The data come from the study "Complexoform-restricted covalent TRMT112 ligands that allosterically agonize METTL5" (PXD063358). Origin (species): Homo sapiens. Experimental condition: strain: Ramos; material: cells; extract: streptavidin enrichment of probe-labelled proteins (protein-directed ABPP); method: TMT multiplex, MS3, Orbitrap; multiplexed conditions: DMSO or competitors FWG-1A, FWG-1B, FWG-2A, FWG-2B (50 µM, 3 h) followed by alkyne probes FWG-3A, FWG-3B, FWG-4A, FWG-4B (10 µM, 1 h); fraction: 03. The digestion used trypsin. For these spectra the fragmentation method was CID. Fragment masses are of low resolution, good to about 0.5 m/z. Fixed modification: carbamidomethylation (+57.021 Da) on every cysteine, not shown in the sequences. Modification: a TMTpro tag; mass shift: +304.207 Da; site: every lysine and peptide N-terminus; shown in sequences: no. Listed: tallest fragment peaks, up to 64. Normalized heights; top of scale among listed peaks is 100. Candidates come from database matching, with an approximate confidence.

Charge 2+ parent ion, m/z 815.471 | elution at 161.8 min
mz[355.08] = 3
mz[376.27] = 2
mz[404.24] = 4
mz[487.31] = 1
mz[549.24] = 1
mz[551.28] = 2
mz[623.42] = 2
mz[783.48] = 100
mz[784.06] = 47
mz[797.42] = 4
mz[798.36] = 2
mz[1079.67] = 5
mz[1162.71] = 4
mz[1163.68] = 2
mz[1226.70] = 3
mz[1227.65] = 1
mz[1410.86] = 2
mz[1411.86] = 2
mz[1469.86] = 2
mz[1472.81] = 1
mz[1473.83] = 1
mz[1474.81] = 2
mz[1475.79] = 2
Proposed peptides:
- VM[Oxidation]PSSFFLLLR: 60%
Measured neutral mass: 1628.927 Da
Ion assignments: {"1079.67": "y9", "1226.70": "y10", "404.24": "b1", "551.28": "b2", "376.27": "a1", "1227.65": "y10 isotope"}